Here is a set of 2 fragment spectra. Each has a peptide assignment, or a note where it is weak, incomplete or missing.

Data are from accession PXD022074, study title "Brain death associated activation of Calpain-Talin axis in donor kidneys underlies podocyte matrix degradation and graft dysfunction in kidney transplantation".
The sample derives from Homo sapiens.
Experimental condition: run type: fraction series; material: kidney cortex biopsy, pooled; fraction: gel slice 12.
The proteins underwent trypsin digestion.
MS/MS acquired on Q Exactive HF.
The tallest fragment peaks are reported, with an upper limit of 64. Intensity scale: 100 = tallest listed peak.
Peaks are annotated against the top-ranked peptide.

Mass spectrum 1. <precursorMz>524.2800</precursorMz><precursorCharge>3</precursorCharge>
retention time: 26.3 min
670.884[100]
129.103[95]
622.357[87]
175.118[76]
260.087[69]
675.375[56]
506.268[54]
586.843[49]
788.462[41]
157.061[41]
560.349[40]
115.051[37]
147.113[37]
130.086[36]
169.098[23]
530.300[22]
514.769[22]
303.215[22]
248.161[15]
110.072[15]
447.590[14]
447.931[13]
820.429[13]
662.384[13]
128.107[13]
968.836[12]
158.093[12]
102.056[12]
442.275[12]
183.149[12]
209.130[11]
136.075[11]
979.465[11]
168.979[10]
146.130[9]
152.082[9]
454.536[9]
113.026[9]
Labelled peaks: 175.118 y1, 303.215 y2, 530.300 y8 2+, 586.843 y9 2+, 622.357 y10 2+, 670.884 y11 2+, 115.051 b2, 158.093 y1-NH3, 662.384 y11-NH3 2+, 102.056 imm(E)
Proposed peptide: GGDPALIRETQEKR via the M+1 peak
Match confidence: near certain, 99%
Chemical formula: C65H112N22O23
Explained intensity: 38%
Organism: Homo sapiens
Order not shown by the fragments: I7-E12

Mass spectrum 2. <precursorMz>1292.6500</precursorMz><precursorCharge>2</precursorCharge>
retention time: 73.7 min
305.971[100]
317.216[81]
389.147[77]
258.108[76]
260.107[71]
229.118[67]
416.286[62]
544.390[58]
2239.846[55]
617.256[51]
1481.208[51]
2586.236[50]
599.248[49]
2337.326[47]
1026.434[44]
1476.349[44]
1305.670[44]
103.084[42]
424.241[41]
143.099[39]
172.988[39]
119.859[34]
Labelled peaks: 317.216 y3, 416.286 y4, 544.390 y5, 229.118 b2, 617.256 b5, 599.248 b5-H2O, 389.147 int(MQE)
Proposed peptide: EVMQEVAQLSQFDEELYKVIGK via the M+1 peak
Match confidence: toss-up, 40%
Other candidates: EVMQEVAQ(deam)LSQFDEELYKVIGK (long shot, 10%); EVMQEVAQLSQ(deam)FDEELYKVIGK (long shot, 10%)
A deamidated peptide is hard to tell from a heavier isotope of the unmodified one.